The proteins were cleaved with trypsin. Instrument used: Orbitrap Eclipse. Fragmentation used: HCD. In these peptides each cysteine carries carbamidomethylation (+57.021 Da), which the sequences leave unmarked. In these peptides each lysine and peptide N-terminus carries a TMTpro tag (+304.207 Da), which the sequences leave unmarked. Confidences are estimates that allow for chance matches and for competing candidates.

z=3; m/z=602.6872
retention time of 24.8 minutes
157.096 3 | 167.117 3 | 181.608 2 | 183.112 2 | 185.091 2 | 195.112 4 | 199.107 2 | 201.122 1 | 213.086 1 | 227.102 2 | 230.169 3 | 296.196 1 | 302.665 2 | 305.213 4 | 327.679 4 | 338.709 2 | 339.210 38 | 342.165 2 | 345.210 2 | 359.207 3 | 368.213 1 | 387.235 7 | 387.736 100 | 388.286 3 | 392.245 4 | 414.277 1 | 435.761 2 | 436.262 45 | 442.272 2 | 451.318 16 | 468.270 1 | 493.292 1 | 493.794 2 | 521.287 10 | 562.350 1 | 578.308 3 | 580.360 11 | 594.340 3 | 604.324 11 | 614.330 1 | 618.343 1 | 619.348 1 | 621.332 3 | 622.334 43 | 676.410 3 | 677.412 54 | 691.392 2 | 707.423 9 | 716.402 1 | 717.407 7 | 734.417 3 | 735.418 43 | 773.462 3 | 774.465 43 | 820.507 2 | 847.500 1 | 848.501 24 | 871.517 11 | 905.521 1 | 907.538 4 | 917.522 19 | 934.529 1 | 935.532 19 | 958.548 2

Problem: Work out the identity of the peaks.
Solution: y1 451.318, y2 580.360, y3 677.412, y3 2+ 339.210, y4 774.465, y4 2+ 387.736, y5 871.517, y5 2+ 436.262, y6 958.548, b1 392.245, b2 521.287, b3 622.334, b4 735.418, b5 848.501, b6 935.532, y2-H2O 562.350, b3-H2O 604.324, b4-H2O 717.407, b6-H2O 917.522, a2 493.292, a3 594.340, a4 707.423, a5 820.507, a6 907.538, int. SP-CO 157.096, int. PP-CO 167.117, int. LS-H2O 183.112, int. SP 185.091, int. PP 195.112, int. PE-CO 199.107, int. LS 201.122, int. PE 227.102, tag ion 305.213

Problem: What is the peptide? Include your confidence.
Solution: SETILSPPPEK
Assignment confidence: almost certain, 99%
Could also be: none

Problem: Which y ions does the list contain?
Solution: y1, y2, y3, y4, y5 and y6.

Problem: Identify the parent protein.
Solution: Core histone macro-H2A.2 (MACROH2A2, Q9P0M6), residues 124 to 134.

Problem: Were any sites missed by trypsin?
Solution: None present.

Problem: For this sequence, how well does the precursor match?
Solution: Since the calculated m/z is 602.6883, the error works out to -1.9 ppm.